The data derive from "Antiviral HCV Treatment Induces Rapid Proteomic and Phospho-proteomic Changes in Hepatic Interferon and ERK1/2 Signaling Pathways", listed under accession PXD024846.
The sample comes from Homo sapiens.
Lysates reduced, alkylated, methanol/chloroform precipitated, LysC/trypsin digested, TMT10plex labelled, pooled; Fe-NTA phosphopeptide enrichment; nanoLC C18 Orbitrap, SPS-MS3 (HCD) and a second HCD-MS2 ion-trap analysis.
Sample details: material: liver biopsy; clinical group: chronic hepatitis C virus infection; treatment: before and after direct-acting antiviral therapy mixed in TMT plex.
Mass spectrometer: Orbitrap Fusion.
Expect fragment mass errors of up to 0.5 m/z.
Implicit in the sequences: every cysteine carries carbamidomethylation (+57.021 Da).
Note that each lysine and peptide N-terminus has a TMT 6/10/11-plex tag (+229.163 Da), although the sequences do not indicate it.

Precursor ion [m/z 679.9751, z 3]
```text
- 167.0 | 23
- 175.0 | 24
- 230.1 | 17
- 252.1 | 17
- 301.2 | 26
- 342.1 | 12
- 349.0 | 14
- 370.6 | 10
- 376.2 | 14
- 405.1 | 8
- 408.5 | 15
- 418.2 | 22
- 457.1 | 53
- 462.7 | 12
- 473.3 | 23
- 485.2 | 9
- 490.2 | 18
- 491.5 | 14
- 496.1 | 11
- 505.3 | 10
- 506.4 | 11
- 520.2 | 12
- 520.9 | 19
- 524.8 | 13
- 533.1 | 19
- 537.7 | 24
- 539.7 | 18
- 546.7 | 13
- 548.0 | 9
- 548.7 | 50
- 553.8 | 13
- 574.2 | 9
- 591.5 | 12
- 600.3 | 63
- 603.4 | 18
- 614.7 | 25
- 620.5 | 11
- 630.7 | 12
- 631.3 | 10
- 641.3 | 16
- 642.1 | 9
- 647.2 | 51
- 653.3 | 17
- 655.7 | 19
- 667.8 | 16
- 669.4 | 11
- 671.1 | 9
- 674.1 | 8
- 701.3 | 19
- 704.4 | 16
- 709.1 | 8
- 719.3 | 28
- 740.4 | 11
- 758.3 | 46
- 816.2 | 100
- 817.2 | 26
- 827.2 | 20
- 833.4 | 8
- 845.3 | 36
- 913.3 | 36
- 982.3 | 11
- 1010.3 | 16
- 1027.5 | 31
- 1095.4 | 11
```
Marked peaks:
175.0  y1 +R
418.2  y3 +QD
533.1  y4 +D
719.3  y5 +W
816.2  y6 +P
913.3  y7 +P
669.4  y11 2+
301.2  b1 +A
485.2  b3 +PS
600.3  b4 +D
701.3  b5 +T
758.3  b6 +G
845.3  b7 +S
982.3  y8-H3PO4
548.7  y9-H3PO4 2+
740.4  b6-H2O
1027.5  b9-H3PO4
704.4  b12-H3PO4 2+
457.1  a3 or y7 2+
647.2  p-H3PO4 3+
674.1  p-H2O 3+
817.2  y6 iso1
Assignment: APSDTGSLS[Phospho]PPWDQDR (near certain)
Elemental formula: C81[13C]4H130N22[15N]O33P | Calculated monoisotopic mass: 2036.9044 Da | Mass error: -0.4 ppm | Explained intensity: 54% | Protein's organism: Homo sapiens | Precursor neutral mass: 2036.903 Da